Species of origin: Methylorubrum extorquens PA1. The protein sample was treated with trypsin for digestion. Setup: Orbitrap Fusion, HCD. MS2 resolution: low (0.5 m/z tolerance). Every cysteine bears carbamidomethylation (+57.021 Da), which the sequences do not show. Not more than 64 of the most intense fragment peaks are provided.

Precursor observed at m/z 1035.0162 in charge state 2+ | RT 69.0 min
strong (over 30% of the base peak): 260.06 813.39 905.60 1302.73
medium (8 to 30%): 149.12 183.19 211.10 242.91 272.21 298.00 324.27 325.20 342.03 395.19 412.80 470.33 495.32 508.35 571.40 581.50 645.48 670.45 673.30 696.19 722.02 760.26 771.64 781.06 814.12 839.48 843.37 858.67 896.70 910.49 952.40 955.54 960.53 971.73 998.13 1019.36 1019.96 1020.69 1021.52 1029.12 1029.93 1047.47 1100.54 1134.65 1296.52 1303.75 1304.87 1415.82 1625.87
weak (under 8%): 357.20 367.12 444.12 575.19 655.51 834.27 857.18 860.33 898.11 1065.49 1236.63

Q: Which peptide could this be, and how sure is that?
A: MQPSPLISDELSAETPTPR, very high, 99%

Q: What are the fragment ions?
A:
272.21	y2
470.33	y4
571.40	y5
771.64	y7
858.67	y8
971.73	y9
1100.54	y10
1302.73	y12
1415.82	y13
1625.87	y15
813.39	y15(2+)
857.18	y16(2+)
905.60	y17(2+)
260.06	b2
357.20	b3
444.12	b4
896.70	y17-H2O(2+)
952.40	b9-NH3
1303.75	y12 isotope

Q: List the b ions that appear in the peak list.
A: b2, b3 and b4.

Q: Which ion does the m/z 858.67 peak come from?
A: m/z 858.67 is labelled y8, which refers to the last 8 residues (SAETPTPR), charge 1+.

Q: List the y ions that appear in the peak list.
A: y2, y4, y5, y7, y8, y9, y10, y12, y13, y15, y16 and y17.

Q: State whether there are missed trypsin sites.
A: The peptide contains none.